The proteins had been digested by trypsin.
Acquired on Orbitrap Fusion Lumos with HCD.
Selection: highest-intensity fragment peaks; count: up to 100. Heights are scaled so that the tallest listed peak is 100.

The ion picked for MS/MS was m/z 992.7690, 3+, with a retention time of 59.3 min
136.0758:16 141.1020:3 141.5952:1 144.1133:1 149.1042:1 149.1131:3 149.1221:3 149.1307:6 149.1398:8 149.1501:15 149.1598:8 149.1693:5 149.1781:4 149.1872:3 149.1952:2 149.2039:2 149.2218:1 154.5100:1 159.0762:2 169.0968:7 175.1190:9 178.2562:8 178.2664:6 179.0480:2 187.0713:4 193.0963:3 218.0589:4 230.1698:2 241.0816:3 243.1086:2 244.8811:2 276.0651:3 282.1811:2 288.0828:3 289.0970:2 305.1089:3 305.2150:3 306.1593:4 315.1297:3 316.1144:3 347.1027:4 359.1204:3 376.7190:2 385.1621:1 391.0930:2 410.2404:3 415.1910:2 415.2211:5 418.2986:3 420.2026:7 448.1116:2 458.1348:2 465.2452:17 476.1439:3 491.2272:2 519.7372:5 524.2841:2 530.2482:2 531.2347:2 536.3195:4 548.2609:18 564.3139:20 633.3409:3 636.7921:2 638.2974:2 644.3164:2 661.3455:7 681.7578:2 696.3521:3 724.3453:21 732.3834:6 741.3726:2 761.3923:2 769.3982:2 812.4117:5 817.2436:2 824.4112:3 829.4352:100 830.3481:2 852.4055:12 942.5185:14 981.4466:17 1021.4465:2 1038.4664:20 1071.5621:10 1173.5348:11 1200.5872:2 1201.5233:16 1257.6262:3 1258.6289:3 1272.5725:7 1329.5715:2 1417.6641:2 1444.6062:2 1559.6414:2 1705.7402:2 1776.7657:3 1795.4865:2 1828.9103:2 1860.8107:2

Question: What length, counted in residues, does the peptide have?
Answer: The peptide is 23 residues long.

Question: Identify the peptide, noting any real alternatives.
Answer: {"(tmtpro)-C(cam)VC(cam)QEGYAGDDC(cam)GEEIPAIQNMR": "firm"}

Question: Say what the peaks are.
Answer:
175.1190	y1 +R
306.1593	y2 +M
420.2026	y3 +N
548.2609	y4 +Q
661.3455	y5 +I
732.3834	y6 +A
829.4352	y7 +P
415.2211	y7^2
942.5185	y8 +I
1071.5621	y9 +E
1257.6262	y11 +GE
1417.6641	y12 +C(cam)
465.2452	b1 +(tmtpro)-C(cam)
564.3139	b2 +V
724.3453	b3 +C(cam)
852.4055	b4 +Q
981.4466	b5 +E
1038.4664	b6 +G
1201.5233	b7 +Y
1272.5725	b8 +A
1444.6062	b10 +GD
1559.6414	b11 +D
530.2482	y4-H2O
531.2347	y4-NH3
644.3164	y5-NH3
812.4117	y7-NH3
1021.4465	b6-NH3
536.3195	a2
696.3521	a3
824.4112	a4
1173.5348	a7
141.1020	PA-CO internal
159.0762	EG-CO internal
169.0968	PA internal
187.0713	EG internal
218.0589	C(cam)G internal
243.1086	QN internal
276.0651	DC(cam) internal
282.1811	IPA internal
288.0828	GDD internal
289.0970	C(cam)Q internal
315.1297	QEG internal
316.1144	GEE internal
347.1027	C(cam)GE internal
359.1204	AGDD internal
391.0930	DDC(cam) internal
410.2404	PAIQ internal
448.1116	GDDC(cam) internal
476.1439	C(cam)GEE internal
524.2841	PAIQN internal
136.0758	immonium Y
305.2150	cleaved tag
1258.6289	y11 13C

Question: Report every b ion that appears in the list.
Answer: b1, b2, b3, b4, b5, b6, b7, b8, b10 and b11.

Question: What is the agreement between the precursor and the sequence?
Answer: Taking 992.7687 as the calculated m/z, the error equals +0.3 ppm.

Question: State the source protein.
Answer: Tenascin XB (Tnxb, A0A5F8MPH8), residues 721 to 743; number of other genes with the same peptide: 1.

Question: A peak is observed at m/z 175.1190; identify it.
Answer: The m/z 175.1190 peak is y1, meaning the last residue (R), charge 1+.